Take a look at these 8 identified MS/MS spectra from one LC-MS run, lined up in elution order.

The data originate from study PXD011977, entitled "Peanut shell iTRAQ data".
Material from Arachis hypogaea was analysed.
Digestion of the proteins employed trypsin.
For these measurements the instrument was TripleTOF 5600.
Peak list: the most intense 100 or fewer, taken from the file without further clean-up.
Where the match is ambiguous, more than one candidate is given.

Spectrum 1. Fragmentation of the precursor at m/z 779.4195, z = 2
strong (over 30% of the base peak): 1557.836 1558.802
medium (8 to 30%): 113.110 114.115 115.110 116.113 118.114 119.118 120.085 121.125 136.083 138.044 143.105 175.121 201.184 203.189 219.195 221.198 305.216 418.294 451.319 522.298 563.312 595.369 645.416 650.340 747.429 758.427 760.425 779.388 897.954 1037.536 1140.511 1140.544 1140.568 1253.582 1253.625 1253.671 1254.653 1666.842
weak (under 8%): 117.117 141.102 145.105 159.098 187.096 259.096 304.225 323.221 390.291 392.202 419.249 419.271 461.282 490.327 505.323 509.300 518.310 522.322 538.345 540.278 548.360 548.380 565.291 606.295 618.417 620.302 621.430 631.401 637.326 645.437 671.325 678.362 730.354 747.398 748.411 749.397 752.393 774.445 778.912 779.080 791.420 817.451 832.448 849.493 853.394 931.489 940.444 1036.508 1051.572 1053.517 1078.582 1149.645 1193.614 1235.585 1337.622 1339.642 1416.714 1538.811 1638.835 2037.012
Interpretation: [+304.2054]-ISLSSEDIFSR [0.90]
Calculated mass: 1556.8353 Da
Order taken from the database: S5-E6, F9-S10
Peak assignments: reporter ion 113.110; reporter ion 114.115; reporter ion 115.110; reporter ion 116.113; reporter ion 117.117; reporter ion 118.114; reporter ion 119.118; y1 175.121; b1 418.294; b2 505.323; y4 522.298; b3 618.417; y5-NH3 620.302; y5 637.326; y7 853.394; y8 940.444; y9-NH3 1036.508; y9 1053.517; y10 1140.544; b8 1149.645; prec 1557.836

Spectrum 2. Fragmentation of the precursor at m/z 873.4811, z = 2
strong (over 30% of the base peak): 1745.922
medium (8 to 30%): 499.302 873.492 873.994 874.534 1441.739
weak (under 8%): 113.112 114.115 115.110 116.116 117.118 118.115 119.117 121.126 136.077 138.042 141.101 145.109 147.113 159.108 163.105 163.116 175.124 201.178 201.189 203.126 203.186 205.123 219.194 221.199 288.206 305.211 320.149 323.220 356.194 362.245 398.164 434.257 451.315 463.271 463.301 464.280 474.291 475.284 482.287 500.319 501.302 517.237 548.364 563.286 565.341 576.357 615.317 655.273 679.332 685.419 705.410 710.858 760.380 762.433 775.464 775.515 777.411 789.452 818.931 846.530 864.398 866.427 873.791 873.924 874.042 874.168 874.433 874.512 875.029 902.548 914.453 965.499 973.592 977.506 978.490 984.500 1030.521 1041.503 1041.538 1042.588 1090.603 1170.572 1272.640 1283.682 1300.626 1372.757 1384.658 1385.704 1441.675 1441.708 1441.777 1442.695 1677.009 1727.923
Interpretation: [+304.2054]-GTLEGPGGGIEWLR [0.90]
Calculated mass: 1744.9415 Da
Order taken from the database: G1-T2, P6-E11, L13-R14
Peak assignments: reporter ion 113.112; reporter ion 114.115; reporter ion 115.110; reporter ion 116.116; reporter ion 117.118; reporter ion 118.115; reporter ion 119.117; y2 288.206; intact tag 305.211; y3 474.291; a3 548.364; b3 576.357; b4 705.410; b5 762.433; y10 1041.538; y11 1170.572; y12 1283.682

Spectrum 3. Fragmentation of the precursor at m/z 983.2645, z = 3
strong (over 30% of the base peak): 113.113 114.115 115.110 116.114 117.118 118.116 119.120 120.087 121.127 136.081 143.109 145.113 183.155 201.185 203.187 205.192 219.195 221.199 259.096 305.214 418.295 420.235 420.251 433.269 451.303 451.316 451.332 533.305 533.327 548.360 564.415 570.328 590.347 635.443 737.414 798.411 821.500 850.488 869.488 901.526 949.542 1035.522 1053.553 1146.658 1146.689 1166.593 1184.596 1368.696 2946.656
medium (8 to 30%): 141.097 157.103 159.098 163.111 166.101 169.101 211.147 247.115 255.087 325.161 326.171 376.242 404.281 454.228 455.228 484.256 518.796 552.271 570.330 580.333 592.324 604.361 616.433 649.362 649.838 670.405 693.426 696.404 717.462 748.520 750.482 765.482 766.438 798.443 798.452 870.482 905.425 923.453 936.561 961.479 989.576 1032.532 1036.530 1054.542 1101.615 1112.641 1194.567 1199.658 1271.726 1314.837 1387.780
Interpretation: [+304.2054]-DIGFIVYSIGK[+304.2054]PLDAWLK[+304.2054] [0.99]
Calculated mass: 2946.7351 Da
Protein's organism: Arachis hypogaea
Order taken from the database: V6-Y7, I9-K11, P12-L13, D14-A15, W16-L17
Peak assignments: reporter ion 113.113; reporter ion 114.115; reporter ion 115.110; reporter ion 116.114; reporter ion 117.118; reporter ion 118.116; reporter ion 119.120; intact tag 305.214; b1 420.235; y1 451.316; b2 533.327; b3 590.347; b4 737.414; y3 750.482; b5 850.488; b11^2+ 901.526; y5 936.561; b7 1112.641; y7 1146.689; b8 1199.658

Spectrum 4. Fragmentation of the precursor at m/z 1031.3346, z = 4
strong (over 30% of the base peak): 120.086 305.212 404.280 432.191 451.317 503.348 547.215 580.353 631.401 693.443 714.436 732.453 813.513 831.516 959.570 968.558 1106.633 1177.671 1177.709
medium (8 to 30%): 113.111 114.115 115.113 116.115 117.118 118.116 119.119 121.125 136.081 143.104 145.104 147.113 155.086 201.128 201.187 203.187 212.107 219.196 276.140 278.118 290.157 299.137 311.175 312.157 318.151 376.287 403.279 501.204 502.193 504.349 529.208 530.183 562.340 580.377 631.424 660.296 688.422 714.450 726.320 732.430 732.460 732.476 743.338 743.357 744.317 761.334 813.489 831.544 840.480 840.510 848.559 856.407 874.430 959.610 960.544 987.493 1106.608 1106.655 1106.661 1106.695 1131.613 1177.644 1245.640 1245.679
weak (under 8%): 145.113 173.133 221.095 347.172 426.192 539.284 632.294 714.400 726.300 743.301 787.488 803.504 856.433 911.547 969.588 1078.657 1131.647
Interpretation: [+304.2054]-VVQTVQFAPGYNDLTLLSQTVGLQNYGAFLEK[+304.2054] [0.99]
Calculated mass: 4121.2299 Da
Protein's organism: Arachis hypogaea
Order taken from the database: P9-Q24
Peak assignments: reporter ion 113.111; reporter ion 114.115; reporter ion 115.113; reporter ion 116.115; reporter ion 117.118; reporter ion 118.116; reporter ion 119.119; intact tag 305.212; QFA internal 347.172; a1 376.287; b1 404.280; y1 451.317; b2 503.348; b2 iso1 504.349; PGYND internal 547.215; y2-H2O 562.340; y2 580.353; b3 631.401; PGYNDL internal 660.296; y3 693.443; b4-H2O 714.450; b4 732.453; b5-H2O 813.513; b5 831.516; y4 840.510; y5 911.547; b6 959.570; y6 968.558; a7 1078.657; b7 1106.655; y7 1131.647; b8 1177.671; y8 1245.679

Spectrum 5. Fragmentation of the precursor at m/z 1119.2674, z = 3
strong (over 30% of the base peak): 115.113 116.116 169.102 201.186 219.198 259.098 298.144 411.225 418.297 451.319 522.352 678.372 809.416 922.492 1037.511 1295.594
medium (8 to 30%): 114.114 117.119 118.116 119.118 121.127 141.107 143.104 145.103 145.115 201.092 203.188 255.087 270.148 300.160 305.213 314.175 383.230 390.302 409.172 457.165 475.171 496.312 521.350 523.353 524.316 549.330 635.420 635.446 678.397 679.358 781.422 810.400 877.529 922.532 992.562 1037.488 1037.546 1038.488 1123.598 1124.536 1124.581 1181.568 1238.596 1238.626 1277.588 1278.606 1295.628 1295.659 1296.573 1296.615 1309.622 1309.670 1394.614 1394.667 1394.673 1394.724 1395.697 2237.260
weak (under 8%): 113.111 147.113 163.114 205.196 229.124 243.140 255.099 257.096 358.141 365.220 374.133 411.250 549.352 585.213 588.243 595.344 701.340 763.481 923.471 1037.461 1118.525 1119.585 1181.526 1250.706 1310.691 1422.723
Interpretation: [+304.2054]-IM[+15.9949]SLIDSGNIEPTELLADMDNQIAK[+304.2054] [0.90]
Calculated mass: 3354.7512 Da
Order taken from the database: M2-L15
Peak assignments: reporter ion 113.111; reporter ion 114.114; reporter ion 115.113; reporter ion 116.116; reporter ion 117.119; reporter ion 118.116; reporter ion 119.118; intact tag 305.213; a1 390.302; b1 418.297; y1 451.319; y2 522.352; y2 iso1 523.353; y3 635.446; y4 763.481; y5 877.529; y14-NH3^2+ 923.471; y6 992.562; y7 1123.598; y8 1238.626; y9 1309.670; y10 1422.723

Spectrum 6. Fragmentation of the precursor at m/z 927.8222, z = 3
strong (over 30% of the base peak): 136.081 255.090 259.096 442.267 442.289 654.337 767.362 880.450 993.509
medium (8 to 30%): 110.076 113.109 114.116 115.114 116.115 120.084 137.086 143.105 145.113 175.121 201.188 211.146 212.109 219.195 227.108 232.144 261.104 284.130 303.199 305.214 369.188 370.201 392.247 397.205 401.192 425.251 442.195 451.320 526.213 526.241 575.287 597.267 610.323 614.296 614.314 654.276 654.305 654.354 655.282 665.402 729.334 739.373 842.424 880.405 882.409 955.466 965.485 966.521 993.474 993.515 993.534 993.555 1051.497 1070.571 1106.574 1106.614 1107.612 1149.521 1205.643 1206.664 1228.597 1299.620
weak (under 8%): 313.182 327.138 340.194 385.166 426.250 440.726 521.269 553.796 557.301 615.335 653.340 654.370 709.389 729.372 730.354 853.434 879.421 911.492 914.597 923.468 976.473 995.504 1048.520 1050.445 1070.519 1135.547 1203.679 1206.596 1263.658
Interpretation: [+304.2054]-SFDPELIVYNAGTDILDGDPLGR [0.99]
Calculated mass: 2780.4175 Da
Order taken from the database: F2-D3, P4-E5, V8-A11, G12-T13, D14-I15, L16-G18, D19-L21
Peak assignments: reporter ion 113.109; reporter ion 114.116; reporter ion 115.114; reporter ion 116.115; y1 175.121; y2 232.144; intact tag 305.214; b1 392.247; y4-NH3 425.251; y5 557.301; b3 654.337; y8 842.424; b5 880.450; b6 993.515; y10 1070.571; b7 1106.614; b7 iso1 1107.612; y12 1228.597

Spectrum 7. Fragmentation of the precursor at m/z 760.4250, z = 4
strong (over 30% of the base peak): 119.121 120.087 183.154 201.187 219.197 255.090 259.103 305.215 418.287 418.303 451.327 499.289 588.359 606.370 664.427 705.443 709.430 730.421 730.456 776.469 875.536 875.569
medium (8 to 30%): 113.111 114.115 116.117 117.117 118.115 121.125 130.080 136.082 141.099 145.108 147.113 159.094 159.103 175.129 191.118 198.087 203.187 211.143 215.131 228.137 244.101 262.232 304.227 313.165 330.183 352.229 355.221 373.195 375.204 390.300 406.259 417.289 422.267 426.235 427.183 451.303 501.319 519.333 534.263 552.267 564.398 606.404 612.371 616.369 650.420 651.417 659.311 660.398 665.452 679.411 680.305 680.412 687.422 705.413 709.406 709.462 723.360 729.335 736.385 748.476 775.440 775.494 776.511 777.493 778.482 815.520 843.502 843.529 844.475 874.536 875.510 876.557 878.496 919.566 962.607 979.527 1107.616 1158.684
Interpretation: [+304.2054]-TLSVAVINESGDINTITEVVDLK[+304.2054] [0.90]
Calculated mass: 3037.7008 Da
Protein's organism: Arachis hypogaea
Order taken from the database: I7-V19
Peak assignments: reporter ion 113.111; reporter ion 114.115; reporter ion 116.117; reporter ion 117.117; reporter ion 118.115; reporter ion 119.121; b1 406.259; y1 451.327; b2 519.333; y2 564.398; b3-H2O 588.359; b3 606.370; y3 679.411; y3 iso1 680.412; b4-H2O 687.422; b4 705.443; y10-H2O^2+ 709.406; a5 748.476; b5 776.469; y4 778.482; b6 875.536

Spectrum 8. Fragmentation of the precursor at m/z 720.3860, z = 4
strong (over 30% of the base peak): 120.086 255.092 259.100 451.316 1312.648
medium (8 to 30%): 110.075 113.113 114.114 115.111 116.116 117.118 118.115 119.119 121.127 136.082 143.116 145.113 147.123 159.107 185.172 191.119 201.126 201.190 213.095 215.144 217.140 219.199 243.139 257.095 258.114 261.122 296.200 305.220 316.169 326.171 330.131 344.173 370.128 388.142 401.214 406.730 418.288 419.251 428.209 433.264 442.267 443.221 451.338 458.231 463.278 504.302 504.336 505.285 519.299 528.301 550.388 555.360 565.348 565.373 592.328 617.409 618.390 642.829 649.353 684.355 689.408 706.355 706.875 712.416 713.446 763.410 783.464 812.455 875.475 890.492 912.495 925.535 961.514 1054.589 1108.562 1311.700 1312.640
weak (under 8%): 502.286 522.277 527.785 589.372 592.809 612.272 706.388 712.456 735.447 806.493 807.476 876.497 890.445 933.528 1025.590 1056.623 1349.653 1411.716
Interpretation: [+304.2054]-HLEQLEEEVLVTLEEAFNK[+304.2054] [0.99]
Calculated mass: 2877.5585 Da
Protein's organism: Arachis hypogaea
Order taken from the database: E3-Q4, L10-E14
Peak assignments: reporter ion 113.113; reporter ion 114.114; reporter ion 115.111; reporter ion 116.116; reporter ion 117.118; reporter ion 118.115; reporter ion 119.119; b4^2+ 406.730; b1 442.267; y1 451.316; b5^2+ 463.278; b6^2+ 527.785; b2 555.360; y2 565.348; b7^2+ 592.328; b9^2+ 706.355; y3 712.416; y4 783.464; b4 812.455; y5 912.495; b5 925.535; b6 1054.589; b8 1312.648; b9 1411.716